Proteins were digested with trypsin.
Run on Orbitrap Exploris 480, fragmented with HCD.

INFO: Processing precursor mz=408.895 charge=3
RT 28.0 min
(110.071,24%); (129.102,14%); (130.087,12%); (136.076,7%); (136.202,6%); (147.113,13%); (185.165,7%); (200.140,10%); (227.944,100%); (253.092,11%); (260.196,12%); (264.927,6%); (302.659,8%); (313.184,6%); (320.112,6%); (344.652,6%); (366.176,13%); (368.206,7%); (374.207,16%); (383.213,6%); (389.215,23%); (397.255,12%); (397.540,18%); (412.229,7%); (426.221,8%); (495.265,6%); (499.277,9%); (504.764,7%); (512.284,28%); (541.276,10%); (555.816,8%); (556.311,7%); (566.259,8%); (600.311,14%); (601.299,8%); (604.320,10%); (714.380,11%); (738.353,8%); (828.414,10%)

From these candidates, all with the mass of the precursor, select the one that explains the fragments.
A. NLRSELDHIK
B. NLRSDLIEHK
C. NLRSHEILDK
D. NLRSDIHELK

Best fit: A
Looking at matched b and y ions, we get 9 for A, 3 for B, 3 for C and 4 for D.

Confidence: 0.99
Peak labels: y4 = 512.284, H immonium = 110.071, b5 = 600.311, y1-H2O = 129.102, internal LDH = 366.176, y1 = 147.113, y1-NH3 = 130.087, y3 = 397.255, y2 = 260.196, b7 = 828.414, a2 = 200.140, y8²⁺ = 499.277, y9²⁺ = 555.816, y5²⁺ = 313.184, y4-NH3 = 495.265